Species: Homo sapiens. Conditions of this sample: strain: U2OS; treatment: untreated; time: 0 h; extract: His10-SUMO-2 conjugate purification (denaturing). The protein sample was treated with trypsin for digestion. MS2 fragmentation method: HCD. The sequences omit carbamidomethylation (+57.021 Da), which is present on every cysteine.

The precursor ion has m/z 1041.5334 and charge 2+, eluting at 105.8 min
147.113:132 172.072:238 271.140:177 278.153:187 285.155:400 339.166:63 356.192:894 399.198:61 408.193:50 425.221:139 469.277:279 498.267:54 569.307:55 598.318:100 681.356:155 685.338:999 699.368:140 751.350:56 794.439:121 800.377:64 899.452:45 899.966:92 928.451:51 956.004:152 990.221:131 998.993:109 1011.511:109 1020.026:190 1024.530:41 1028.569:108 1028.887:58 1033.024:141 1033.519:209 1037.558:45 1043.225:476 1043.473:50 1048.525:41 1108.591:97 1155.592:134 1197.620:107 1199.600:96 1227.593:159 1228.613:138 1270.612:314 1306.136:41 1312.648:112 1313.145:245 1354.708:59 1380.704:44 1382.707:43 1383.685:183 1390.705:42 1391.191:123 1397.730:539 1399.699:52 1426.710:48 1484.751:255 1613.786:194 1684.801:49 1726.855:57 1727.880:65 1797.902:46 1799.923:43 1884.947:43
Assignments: y1 +K 147.113 | y2 +M 278.153 | y3 +F 425.221 | y5 +PY 685.338 | y7 +KD 928.451 | y9 +IN 1155.592 | y10 +D 1270.612 | y11 +I 1383.685 | y12 +T 1484.751 | y13 +E 1613.786 | y14 +L 1726.855 | y15 +A 1797.902 | y15(2+) 899.452 | y16(2+) +L 956.004 | b1 +[+43.0058]-Q 172.072 | b2 +L 285.155 | b3 +A 356.192 | b4 +L 469.277 | b5 +E 598.318 | b6 +T 699.368 | b12 1397.730 | y3-NH3 408.193 | b3-NH3 339.166 | b6-H2O 681.356 | b7-H2O 794.439 | b12-NH3 1380.704 | parent-NH3(2+) 1033.024 | parent-NH3(2+)+i 1033.519
Sequence: [+43.0058]-QLALETIDINKDPYFMK, firm, 99%
Modified residues: carbamylation on the N-terminus
Chemical formula: C94H148N22O29S
Mass error: +0.9 ppm
Matched intensity: 64%
Bond coverage: 13 of 16
From protein: Splicing factor 3A subunit 2 (SF3A2, Q15428)
Protein positions: 32-48
Observed mass: 2081.052 Da
Order taken from the database: I9-N10, K11-D12, P13-Y14